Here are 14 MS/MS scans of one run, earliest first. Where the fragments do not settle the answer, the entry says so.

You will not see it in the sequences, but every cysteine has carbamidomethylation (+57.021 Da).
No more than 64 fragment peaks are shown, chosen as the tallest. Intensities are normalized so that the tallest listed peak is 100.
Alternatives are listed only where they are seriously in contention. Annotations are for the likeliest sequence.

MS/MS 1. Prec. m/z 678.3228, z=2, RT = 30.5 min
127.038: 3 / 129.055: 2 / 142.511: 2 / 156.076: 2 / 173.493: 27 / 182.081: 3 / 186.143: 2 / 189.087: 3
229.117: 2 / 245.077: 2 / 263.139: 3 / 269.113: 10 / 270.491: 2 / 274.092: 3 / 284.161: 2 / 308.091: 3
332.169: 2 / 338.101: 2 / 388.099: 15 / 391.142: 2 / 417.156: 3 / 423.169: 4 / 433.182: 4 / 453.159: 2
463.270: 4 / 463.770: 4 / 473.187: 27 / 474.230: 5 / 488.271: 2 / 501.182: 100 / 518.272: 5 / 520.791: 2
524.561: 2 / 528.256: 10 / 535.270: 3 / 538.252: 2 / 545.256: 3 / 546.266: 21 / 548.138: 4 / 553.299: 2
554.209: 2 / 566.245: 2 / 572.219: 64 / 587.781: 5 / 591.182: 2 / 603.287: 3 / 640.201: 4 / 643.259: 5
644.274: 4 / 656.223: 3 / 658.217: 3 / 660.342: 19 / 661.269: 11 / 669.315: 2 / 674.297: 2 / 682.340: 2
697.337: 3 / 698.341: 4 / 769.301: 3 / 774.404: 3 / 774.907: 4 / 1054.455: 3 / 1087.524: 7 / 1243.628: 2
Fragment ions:
182.081,y1 +Y
269.113,y2 +S
553.299,y5 +GKV
682.340,y6 +E
189.087,b2 +TS
545.256,b5 +LNE
674.297,b6 +E
1087.524,b10
587.781,b11++ +S
284.161,b3-H2O
669.315,precursor-H2O++
Likeliest peptide: TSLNEEEGKVSY, 90%
Molecular formula: C57H90N14O24; Bonds covered: 6 of 11; Neutral mass: 1354.631 Da; Cleavage: one end was not made by the enzyme

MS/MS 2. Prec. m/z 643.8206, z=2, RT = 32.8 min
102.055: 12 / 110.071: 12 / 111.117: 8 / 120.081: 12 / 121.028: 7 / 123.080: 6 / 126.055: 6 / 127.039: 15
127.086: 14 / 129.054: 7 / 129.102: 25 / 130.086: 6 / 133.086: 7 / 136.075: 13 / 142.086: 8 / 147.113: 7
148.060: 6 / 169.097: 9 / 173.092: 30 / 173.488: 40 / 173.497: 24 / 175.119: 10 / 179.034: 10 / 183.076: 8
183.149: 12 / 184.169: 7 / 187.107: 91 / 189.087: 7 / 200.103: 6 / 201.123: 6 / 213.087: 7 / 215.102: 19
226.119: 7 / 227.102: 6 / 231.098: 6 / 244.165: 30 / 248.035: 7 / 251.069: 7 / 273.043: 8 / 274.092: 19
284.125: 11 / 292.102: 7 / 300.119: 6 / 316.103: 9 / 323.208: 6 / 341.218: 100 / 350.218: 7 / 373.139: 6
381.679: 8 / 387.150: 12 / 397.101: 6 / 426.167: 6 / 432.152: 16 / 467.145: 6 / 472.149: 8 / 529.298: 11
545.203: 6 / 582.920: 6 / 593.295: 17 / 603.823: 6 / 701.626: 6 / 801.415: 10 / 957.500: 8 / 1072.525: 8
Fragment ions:
147.113,y1 +K
244.165,y2 +P
341.218,y3 +P
801.415,y7
957.500,y9 +GV
1072.525,y10 +D
215.102,b2 +DV
387.150,b4 +DG
129.102,y1-H2O
130.086,y1-NH3
323.208,y3-H2O
187.107,a2
Likeliest peptide: DVDGVSM(ox)P(ox)IPPK, 70% / none of these, 30%
Neutral mass: 1285.627 Da

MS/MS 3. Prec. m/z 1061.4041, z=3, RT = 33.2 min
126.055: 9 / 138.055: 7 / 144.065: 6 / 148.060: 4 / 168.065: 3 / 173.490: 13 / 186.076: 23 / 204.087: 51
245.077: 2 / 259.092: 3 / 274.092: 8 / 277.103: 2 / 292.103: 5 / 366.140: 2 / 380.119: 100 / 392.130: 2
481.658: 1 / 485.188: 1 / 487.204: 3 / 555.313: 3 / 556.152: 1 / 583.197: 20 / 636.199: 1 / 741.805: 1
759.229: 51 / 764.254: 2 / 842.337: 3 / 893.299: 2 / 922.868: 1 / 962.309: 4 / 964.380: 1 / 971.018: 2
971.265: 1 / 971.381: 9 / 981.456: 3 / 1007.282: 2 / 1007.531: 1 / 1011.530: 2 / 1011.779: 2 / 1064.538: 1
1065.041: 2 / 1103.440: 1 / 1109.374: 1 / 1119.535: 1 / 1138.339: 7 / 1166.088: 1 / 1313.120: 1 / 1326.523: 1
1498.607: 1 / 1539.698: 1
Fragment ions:
148.060,y1 +E
277.103,y2 +E
392.130,y3 +D
636.199,y5 +DE
764.254,y6 +Q
893.299,y7 +E
1109.374,y9 +DT
487.204,b4
842.337,b7 +PEE
971.381,b8 +E
1326.523,b11 +PEE
1498.607,b13 +TA
259.092,y2-H2O
Likeliest peptide: VEEEPEEEPEETAEDTTEDTEQDEDEE, 90%
Molecular formula: C125H184N28O69; Bonds covered: 12 of 26; Neutral mass: 3181.190 Da; Cleavage: one end was not made by the enzyme

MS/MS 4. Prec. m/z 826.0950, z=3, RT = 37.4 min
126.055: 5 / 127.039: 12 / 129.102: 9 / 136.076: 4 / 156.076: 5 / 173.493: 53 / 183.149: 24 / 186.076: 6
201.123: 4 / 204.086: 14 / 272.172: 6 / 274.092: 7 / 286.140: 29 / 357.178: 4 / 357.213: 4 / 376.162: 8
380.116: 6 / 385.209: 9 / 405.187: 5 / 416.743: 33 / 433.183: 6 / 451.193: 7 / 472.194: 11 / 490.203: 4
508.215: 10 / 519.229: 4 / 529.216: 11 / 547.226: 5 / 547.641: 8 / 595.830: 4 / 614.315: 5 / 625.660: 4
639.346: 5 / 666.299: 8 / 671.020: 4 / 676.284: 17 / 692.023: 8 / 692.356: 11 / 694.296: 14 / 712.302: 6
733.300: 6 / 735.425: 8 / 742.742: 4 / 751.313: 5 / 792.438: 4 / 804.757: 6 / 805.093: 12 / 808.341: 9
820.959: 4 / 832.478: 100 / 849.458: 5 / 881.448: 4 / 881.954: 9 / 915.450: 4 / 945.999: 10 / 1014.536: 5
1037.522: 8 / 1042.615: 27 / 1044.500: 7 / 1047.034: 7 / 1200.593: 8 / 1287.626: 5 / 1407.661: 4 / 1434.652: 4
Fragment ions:
272.172,y2 +PR
735.425,y6
832.478,y7 +P
416.743,y7++
1042.615,y9 +PI
881.448,y16++
286.140,b3 +ADV
385.209,b4 +V
1044.500,b9
1200.593,b11 +GV
1287.626,b12 +S
1434.652,b13 +M(ox)
849.458,y16-CH4SO++
1037.522,y18-H2O++
357.213,a4
804.757,precursor-CH4SO+++
805.093,precursor-CH4SO+++ isotope
Likeliest peptide: ADVVW(ox)KDVDGVSM(ox)PIPPKTHPR, 40% / none of these, 60%
Neutral mass: 2475.263 Da

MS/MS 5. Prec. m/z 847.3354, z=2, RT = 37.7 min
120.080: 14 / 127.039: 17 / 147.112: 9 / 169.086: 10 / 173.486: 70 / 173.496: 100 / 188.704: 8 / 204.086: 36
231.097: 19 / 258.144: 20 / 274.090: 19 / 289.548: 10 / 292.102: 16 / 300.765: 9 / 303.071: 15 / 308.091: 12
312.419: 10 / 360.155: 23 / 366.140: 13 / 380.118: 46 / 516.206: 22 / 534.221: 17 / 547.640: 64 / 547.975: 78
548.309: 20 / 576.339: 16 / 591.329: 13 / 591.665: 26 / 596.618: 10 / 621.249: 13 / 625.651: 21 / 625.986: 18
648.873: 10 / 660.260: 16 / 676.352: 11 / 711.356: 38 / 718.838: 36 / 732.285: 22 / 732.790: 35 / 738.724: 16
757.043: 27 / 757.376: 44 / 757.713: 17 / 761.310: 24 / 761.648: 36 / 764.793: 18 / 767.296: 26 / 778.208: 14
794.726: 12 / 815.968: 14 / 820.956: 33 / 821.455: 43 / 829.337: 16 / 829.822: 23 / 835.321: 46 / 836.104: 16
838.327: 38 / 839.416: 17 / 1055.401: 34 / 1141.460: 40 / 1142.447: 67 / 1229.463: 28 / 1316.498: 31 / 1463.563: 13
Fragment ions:
835.321,y8
1055.401,y10 +GY
1142.447,y11 +S
1229.463,y12 +S
1316.498,y13 +S
1463.563,y14 +F
732.285,y14++
231.097,b2 +ET
764.793,b15++
360.155,b3-H2O
534.221,b5-H2O
621.249,b6-H2O
838.327,precursor-H2O++
120.080,immonium F
732.790,y14++ isotope
Likeliest peptide: ETFSSSGYGGSDHTDF, 90%
Molecular formula: C72H96N18O30; Bonds covered: 7 of 15; Neutral mass: 1692.656 Da; Cleavage: one end was not made by the enzyme

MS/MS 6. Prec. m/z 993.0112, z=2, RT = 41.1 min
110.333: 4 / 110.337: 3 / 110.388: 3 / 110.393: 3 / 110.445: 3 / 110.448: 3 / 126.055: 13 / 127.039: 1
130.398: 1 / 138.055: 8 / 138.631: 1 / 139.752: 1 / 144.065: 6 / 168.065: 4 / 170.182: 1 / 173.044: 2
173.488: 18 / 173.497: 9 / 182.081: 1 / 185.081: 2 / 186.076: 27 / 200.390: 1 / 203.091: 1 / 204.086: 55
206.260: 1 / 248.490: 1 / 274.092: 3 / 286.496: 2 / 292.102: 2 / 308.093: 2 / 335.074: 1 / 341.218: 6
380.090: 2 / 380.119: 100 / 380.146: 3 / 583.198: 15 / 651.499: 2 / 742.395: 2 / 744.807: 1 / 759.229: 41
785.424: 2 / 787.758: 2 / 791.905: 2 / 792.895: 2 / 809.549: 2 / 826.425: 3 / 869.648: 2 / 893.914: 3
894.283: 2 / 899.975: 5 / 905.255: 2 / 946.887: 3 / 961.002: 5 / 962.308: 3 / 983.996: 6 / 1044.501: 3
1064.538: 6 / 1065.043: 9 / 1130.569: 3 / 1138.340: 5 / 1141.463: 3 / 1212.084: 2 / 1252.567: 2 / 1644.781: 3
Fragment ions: nothing assigned
Likeliest peptide: unidentified
Neutral mass: 1984.008 Da

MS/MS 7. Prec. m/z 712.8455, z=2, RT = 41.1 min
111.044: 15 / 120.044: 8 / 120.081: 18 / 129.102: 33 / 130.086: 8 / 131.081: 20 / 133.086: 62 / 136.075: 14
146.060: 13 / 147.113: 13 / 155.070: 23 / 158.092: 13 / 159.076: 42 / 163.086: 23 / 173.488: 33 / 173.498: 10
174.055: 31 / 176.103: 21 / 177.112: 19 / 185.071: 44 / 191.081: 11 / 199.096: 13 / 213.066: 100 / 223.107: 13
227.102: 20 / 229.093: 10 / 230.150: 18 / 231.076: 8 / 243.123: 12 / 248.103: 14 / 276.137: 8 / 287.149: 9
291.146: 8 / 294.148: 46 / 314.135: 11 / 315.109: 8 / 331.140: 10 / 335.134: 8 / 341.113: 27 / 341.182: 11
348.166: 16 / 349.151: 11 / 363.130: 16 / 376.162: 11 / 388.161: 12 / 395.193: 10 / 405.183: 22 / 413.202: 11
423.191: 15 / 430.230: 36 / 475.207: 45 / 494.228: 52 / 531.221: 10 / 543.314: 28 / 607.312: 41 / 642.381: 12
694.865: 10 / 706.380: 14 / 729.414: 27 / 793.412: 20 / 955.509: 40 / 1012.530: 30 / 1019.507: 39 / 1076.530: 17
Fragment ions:
147.113,y1 +K
1019.507,y8
1076.530,y9 +G
349.151,b3 +SNF
129.102,y1-H2O
130.086,y1-NH3
341.182,y3-H2O
331.140,b3-H2O
388.161,b4-H2O
120.081,immonium F
136.075,immonium Y
Likeliest peptide: SNFGPVW(ox)YVPDK, 25% / SNFGP(ox)VWYVPDK, 15% / none of these, 60%
Same sequence; the site is what is uncertain.
Neutral mass: 1423.676 Da

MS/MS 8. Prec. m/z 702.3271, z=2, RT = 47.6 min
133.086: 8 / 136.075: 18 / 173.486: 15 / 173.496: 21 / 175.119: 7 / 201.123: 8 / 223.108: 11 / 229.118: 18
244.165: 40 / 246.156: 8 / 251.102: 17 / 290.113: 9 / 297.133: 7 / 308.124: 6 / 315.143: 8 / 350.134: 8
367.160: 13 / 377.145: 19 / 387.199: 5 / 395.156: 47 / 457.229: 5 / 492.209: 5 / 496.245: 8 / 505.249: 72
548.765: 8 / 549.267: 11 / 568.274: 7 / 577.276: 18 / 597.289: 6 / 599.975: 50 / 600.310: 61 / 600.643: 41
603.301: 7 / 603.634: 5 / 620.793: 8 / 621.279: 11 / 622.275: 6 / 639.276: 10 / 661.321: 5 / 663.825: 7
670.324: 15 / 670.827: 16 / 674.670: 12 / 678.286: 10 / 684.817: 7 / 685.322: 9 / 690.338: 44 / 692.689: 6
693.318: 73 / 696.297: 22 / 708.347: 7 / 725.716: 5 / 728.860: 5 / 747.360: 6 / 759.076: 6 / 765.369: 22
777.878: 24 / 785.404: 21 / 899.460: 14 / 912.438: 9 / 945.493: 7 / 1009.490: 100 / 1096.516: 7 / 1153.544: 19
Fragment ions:
175.119,y1 +R
246.156,y2 +A
708.347,y5 +W(ox)M(ox)I
765.369,y6 +G
912.438,y7 +F
1009.490,y8 +P
505.249,y8++
1096.516,y9 +S
548.765,y9++
1153.544,y10 +G
577.276,y10++
620.793,y11++ +S
251.102,b2 +YS
308.124,b3 +G
395.156,b4 +S
492.209,b5 +P
639.276,b6 +F
696.297,b7 +G
945.493,y8-CH4SO
568.274,y10-H2O++
290.113,b3-H2O
377.145,b4-H2O
678.286,b7-H2O
223.108,a2
367.160,a4
670.324,precursor-CH4SO++
693.318,precursor-H2O++
136.075,immonium Y
549.267,y9++ isotope
670.827,precursor-CH4SO++ isotope
Likeliest peptide: YSGSPFGW(ox)M(ox)IAR, 75% / none of these, 25%
Neutral mass: 1402.640 Da

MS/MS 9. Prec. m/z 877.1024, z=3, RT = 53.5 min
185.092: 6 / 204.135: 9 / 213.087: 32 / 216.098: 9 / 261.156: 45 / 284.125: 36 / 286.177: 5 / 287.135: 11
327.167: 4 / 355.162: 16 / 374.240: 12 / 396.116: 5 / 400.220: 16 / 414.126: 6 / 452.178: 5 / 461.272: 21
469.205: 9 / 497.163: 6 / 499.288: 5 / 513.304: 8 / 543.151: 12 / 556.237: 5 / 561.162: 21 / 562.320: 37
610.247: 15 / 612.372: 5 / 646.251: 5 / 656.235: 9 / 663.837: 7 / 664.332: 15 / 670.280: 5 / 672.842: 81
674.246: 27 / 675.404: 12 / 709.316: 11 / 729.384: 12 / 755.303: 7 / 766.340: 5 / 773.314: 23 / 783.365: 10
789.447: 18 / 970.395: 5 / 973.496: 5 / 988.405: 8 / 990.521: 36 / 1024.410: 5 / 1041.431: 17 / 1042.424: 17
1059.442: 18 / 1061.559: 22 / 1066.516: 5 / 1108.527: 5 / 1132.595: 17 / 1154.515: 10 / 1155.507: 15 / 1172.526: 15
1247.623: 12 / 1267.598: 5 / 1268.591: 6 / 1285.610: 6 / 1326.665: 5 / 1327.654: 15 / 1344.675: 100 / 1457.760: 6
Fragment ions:
204.135,y2 +GK
261.156,y3 +G
374.240,y4 +I
461.272,y5 +S
562.320,y6 +T
675.404,y7 +I
789.447,y8 +N
990.521,y10 +NS
1061.559,y11 +A
1132.595,y12 +A
1247.623,y13 +D
1344.675,y14 +P
672.842,y14++
1457.760,y15 +L
729.384,y15++
414.126,b5
561.162,b6 +M(ox)
674.246,b7 +L
773.314,b8 +V
988.405,b10 +NT
1059.442,b11 +A
1172.526,b12 +L
1285.610,b13 +L
973.496,y10-NH3
1326.665,y14-H2O
1327.654,y14-NH3
663.837,y14-H2O++
664.332,y14-NH3++
396.116,b5-H2O
497.163,b6-CH4SO
543.151,b6-H2O
610.247,b7-CH4SO
656.235,b7-H2O
709.316,b8-CH4SO
755.303,b8-H2O
970.395,b10-H2O
1041.431,b11-H2O
1042.424,b11-NH3
1108.527,b12-CH4SO
1154.515,b12-H2O
1155.507,b12-NH3
1267.598,b13-H2O
1268.591,b13-NH3
646.251,a7
185.092,internal-PD-CO
213.087,internal-PD
216.098,internal-NT
284.125,internal-PDA
286.177,internal-TAL
287.135,internal-NTA
355.162,internal-PDAA
400.220,internal-NTAL
469.205,internal-PDAAN
556.237,internal-PDAANS
Likeliest peptide: N(-nh3)GDSGM(ox)LVNTALLPDAANSNITSIGGK, 70% / none of these, 30%
Neutral mass: 2628.285 Da

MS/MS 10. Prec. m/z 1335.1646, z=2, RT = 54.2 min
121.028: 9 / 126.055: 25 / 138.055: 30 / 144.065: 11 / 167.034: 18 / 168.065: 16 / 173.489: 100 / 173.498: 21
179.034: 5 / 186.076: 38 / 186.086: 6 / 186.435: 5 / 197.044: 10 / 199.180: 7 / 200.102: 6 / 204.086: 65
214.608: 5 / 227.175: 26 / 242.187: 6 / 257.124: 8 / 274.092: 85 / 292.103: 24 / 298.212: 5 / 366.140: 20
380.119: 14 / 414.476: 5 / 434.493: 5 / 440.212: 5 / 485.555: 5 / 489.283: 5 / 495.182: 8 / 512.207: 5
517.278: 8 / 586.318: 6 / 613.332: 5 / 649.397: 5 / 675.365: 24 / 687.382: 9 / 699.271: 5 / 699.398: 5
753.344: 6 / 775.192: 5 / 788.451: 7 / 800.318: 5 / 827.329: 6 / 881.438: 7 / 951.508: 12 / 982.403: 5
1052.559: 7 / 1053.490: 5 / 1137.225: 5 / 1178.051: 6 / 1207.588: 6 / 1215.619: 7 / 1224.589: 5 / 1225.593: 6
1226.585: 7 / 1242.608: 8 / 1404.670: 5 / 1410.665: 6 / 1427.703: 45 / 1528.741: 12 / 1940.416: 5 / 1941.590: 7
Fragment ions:
675.365,y7
788.451,y8 +L
951.508,y9 +Y
1052.559,y10 +T
1215.619,y11 +Y
1427.703,y13 +PD
1528.741,y14 +T
227.175,b2 +IL
298.212,b3 +A
687.382,b7
1242.608,b12
1410.665,y13-NH3
1178.051,y22-NH3++
613.332,b6-NH3
1224.589,b12-H2O
1225.593,b12-NH3
199.180,a2
257.124,internal-AQG
753.344,internal-PDYTYL
Likeliest peptide: ILAQGFGPDNQTPDYTYLKGDITAA, 90%
Molecular formula: C120H181N29O40; Bonds covered: 10 of 24; Neutral mass: 2668.315 Da; Cleavage: one end was not made by the enzyme

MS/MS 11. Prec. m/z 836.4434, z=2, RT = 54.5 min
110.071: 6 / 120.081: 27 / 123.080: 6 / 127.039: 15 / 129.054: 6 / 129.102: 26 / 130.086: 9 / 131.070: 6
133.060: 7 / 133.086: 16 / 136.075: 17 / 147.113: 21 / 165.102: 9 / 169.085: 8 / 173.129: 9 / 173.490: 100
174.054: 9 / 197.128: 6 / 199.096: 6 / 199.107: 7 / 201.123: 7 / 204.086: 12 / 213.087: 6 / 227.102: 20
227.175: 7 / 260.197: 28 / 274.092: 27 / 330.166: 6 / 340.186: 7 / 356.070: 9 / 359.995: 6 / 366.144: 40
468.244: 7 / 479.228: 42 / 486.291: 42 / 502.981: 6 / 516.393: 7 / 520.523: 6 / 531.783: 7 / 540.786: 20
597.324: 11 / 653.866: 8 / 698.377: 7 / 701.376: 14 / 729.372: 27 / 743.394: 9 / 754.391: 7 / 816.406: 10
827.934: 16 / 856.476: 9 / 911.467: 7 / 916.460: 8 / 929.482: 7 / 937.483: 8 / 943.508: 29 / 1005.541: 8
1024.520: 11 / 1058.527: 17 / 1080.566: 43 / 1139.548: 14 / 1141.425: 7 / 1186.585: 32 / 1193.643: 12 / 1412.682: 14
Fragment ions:
147.113,y1 +K
260.197,y2 +I
486.291,y4 +PE
743.394,y6 +EQ
856.476,y7 +I
943.508,y8 +S
1080.566,y9 +H
540.786,y9++
1193.643,y10 +L
597.324,y10++
653.866,y11++ +L
366.144,b2 +FW(diox)
479.228,b3 +L
729.372,b5 +LH
816.406,b6 +S
929.482,b7 +I
1058.527,b8 +E
1186.585,b9 +Q
1412.682,b11 +PE
129.102,y1-H2O
130.086,y1-NH3
531.783,y9-H2O++
911.467,b7-H2O
701.376,a5
173.129,internal-SI-CO
199.107,internal-PE-CO
201.123,internal-SI
227.102,internal-PE
227.175,internal-LL
330.166,internal-SIE
340.186,internal-PEI
468.244,internal-IEQP
110.071,immonium H
120.081,immonium F
Likeliest peptide: FW(diox)LLHSIEQPEIK, 90%
Molecular formula: C79H118N18O22; Bonds covered: 10 of 12; Neutral mass: 1670.872 Da

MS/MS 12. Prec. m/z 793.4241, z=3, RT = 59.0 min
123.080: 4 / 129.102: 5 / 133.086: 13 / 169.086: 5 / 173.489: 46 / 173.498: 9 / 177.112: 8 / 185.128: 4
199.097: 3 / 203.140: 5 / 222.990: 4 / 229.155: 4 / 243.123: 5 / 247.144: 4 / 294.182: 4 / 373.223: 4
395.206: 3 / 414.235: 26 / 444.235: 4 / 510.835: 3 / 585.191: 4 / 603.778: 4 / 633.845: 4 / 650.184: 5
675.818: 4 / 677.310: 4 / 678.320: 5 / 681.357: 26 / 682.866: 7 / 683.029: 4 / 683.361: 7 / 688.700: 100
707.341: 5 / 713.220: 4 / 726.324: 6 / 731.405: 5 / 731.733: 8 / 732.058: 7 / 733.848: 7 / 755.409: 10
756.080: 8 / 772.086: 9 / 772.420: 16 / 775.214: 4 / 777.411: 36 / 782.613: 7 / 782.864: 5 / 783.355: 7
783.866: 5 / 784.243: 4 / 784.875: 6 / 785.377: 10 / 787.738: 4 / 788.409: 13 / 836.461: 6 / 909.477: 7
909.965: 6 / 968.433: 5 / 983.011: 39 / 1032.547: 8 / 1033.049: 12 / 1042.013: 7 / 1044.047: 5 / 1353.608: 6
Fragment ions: nothing assigned
Likeliest peptide: unidentified
Neutral mass: 2377.250 Da

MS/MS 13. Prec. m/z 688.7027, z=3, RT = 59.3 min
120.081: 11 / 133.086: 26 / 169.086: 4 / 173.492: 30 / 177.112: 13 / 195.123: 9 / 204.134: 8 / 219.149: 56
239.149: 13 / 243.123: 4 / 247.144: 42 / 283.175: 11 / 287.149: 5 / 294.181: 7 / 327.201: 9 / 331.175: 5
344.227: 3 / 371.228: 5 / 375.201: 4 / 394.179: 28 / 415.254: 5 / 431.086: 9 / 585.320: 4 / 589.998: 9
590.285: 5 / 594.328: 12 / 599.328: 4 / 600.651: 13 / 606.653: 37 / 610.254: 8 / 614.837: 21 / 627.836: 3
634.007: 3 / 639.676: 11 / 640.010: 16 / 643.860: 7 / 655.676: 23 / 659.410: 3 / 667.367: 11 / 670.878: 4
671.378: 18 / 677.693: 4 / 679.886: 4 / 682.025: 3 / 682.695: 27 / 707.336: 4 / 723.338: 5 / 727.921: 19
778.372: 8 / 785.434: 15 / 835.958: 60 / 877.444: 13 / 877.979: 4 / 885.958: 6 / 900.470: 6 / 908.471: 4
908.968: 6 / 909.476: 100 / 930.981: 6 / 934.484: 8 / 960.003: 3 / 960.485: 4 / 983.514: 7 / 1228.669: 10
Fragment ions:
204.134,y2 +GK
659.410,y6
1228.669,y11
614.837,y11++
671.378,y12++ +L
727.921,y13++ +L
785.434,y14++ +D
835.958,y15++ +T
909.476,y16++ +M(ox)
606.653,y16+++
639.676,y17+++ +V
247.144,b2 +FV
394.179,b3 +M(ox)
610.254,b5 +TD
723.338,b6 +L
930.981,b16++
900.470,y16-H2O++
219.149,a2
667.367,precursor-CH4SO+++
682.695,precursor-H2O+++
120.081,immonium F
640.010,y17+++ isotope
Likeliest peptide: FVM(ox)TDLLPGTWQVLKDGK, 90%
Molecular formula: C95H150N22O27S; Bonds covered: 9 of 17; Neutral mass: 2063.086 Da

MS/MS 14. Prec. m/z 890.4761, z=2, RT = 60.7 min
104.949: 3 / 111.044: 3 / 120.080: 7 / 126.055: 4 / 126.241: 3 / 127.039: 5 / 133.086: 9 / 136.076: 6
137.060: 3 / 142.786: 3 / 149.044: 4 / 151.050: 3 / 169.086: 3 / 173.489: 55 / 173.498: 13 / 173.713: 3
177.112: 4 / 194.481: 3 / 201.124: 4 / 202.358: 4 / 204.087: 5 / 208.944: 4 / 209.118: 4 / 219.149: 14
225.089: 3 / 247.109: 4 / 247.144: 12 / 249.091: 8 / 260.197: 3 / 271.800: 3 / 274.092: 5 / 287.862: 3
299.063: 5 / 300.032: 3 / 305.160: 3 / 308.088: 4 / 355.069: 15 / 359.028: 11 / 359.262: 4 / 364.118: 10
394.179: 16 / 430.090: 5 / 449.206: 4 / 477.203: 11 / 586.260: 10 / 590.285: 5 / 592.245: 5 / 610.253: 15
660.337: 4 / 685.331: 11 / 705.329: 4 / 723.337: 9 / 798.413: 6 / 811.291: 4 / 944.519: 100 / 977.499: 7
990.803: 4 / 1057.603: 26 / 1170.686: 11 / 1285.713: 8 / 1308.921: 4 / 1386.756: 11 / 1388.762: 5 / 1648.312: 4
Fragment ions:
260.197,y2 +LK
359.262,y3 +V
944.519,y8
1057.603,y9 +L
1170.686,y10 +L
1285.713,y11 +D
1386.756,y12 +T
247.144,b2 +FV
394.179,b3 +M(ox)
610.253,b5 +TD
723.337,b6 +L
592.245,b5-H2O
705.329,b6-H2O
219.149,a2
247.109,internal-VM(ox)
249.091,internal-M(ox)T
364.118,internal-M(ox)TD
477.203,internal-M(ox)TDL
586.260,internal-P(ox)GTWQ
685.331,internal-P(ox)GTWQV
120.080,immonium F
Likeliest peptide: FVM(ox)TDLLP(ox)GTWQVLK, 65% / FVM(ox)TDLLPGTW(ox)QVLK, 5% / none of these, 30%
Same sequence; the site is what is uncertain.
Neutral mass: 1778.938 Da

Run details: The protease used was trypsin. Fragmentation was carried out by HCD, with Orbitrap Fusion as the instrument.